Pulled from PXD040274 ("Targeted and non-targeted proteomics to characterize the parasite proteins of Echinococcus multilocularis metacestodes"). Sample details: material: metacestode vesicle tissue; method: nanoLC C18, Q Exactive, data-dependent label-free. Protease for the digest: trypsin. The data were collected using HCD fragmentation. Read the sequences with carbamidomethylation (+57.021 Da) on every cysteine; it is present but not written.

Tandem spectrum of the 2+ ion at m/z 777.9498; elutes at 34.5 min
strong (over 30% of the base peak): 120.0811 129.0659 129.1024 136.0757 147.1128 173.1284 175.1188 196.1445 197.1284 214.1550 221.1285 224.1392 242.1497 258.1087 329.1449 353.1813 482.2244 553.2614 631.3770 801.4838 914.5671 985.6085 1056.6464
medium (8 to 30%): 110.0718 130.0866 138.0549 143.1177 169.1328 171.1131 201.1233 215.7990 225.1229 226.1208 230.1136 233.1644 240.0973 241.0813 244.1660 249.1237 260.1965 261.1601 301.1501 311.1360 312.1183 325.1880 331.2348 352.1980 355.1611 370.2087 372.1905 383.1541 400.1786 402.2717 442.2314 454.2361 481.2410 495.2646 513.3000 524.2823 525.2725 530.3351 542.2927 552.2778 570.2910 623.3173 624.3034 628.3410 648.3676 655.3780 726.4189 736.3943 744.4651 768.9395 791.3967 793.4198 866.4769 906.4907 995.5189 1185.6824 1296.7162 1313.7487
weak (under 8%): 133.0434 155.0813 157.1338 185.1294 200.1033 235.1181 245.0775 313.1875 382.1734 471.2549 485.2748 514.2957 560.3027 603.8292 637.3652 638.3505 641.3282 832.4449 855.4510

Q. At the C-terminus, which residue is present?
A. Lysine [K].

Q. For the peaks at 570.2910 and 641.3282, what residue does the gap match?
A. Taking the difference yields 71.0372, in agreement with alanine (A), residue mass 71.0371.

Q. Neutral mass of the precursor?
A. Computed: 1553.885 Da. Method: (m/z − 1.00728) × 2.

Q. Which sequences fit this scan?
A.
1. QIQEAALGITQAALK (99%)

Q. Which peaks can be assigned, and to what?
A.
| m/z | ion |
|---|---|
| 214.1550 | a2 |
| 801.4838 | y8 |
| 353.1813 | b3-NH3 |
| 482.2244 | b4-NH3 |
| 914.5671 | y9 |
| 553.2614 | b5-NH3 |
| 129.1024 | y1-H2O |
| 258.1087 | int(QE) |
| 631.3770 | y6 |
| 242.1497 | b2 |
| 985.6085 | y10 |
| 147.1128 | y1 |
| 224.1392 | b2-H2O |
| 329.1449 | int(QEA) |
| 1056.6464 | y11 |
| 402.2717 | y4 |
| 225.1229 | b2-NH3 |
| 352.1980 | b3-H2O |
| 1185.6824 | y12 |
| 130.0866 | y1-NH3 |
| 331.2348 | y3 |
| 542.2927 | a5 |
| 230.1136 | int(TQ) |
| 260.1965 | y2 |
| 481.2410 | b4-H2O |
| 552.2778 | b5-H2O |
| 370.2087 | b3 |
| 624.3034 | b6-NH3 |
| 768.9395 | precursor-H2O++ |
| 623.3173 | b6-H2O |
| 1313.7487 | y13 |
| 530.3351 | y5 |
| 1296.7162 | y13-NH3 |
| 240.0973 | int(QE-H2O) |
| 744.4651 | y7 |
| 372.1905 | int(TQAA) |
| 301.1501 | int(TQA) |
| 311.1360 | int(QEA-H2O) |
| 793.4198 | b8-H2O |
| 143.1177 | int(LG-CO) |
| 171.1131 | int(LG) |
| 736.3943 | b7-H2O |
| 570.2910 | b5 |
| 513.3000 | y5-NH3 |
| 442.2314 | int(IQEA) |
| 906.4907 | b9-H2O |
| 648.3676 | y13-H2O++ |
| 641.3282 | b6 |
| 313.1875 | int(AALG) |
| 185.1294 | int(AL) |
| 200.1033 | int(QA) |
| 157.1338 | int(AL-CO) |

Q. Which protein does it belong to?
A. Talin 2 (EmuJ_001166200, A0A068XTY4), residues 2503 to 2517.

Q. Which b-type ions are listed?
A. b2, b3, b5 and b6.

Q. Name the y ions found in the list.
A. y1, y2, y3, y4, y5, y6, y7, y8, y9, y10, y11, y12 and y13.

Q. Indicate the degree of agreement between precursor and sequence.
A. Compared with the calculated m/z (777.9461), the error amounts to +4.7 ppm.